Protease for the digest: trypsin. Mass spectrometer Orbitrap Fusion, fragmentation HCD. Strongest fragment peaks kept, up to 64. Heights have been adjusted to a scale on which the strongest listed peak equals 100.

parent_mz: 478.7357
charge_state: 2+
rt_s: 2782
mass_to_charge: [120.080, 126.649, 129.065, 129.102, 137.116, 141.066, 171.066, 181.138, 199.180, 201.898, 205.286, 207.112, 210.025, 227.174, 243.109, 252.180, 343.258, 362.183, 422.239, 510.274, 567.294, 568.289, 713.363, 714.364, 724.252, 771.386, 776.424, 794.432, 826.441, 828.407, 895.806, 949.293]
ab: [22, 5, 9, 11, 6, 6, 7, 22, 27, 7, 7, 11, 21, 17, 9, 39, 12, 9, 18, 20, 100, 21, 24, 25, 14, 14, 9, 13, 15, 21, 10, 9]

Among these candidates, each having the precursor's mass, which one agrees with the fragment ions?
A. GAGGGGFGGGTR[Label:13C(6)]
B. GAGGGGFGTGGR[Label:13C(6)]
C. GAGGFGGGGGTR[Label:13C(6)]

C fits best. Totals of matched b and y ions: 6 for A, 6 for B and 8 for C.

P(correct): 99%
Ions assigned: 181.138 -> y_1 | 510.274 -> y_6 | 567.294 -> y_7 | 714.364 -> y_8 | 771.386 -> y_9 | 828.407 -> y_10 | 129.065 -> b_2 | 243.109 -> b_4 | 120.080 -> imm(F)